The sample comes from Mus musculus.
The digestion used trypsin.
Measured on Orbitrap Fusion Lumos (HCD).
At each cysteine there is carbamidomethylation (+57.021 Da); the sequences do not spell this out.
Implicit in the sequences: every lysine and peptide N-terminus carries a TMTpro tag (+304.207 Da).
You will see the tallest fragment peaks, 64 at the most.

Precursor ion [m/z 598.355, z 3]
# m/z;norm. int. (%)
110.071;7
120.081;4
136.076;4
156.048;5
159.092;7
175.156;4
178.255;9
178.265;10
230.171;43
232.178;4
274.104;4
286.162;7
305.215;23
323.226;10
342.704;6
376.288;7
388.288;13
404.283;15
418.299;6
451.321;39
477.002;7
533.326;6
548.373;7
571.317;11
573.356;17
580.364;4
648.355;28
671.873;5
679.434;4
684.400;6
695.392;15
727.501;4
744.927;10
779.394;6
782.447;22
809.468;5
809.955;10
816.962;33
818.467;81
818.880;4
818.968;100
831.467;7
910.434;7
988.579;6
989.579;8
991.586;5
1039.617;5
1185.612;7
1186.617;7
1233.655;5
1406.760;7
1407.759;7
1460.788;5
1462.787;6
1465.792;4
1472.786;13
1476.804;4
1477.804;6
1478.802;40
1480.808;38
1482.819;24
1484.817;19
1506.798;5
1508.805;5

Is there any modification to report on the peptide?
No, none to report.

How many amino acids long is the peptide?
Peptide length = 7 residues.

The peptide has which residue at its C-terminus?
Lysine, written K.

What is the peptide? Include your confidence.
VEDMMKK
Confidence: confident

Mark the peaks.
305.215,whole tag
376.288,a1
404.283,b1
451.321,y1
533.326,b2
573.356,y4^2+
648.355,b3
671.873,b6^2+
695.392,y6^2+
779.394,b4
910.434,b5

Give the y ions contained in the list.
y1, y4 and y6.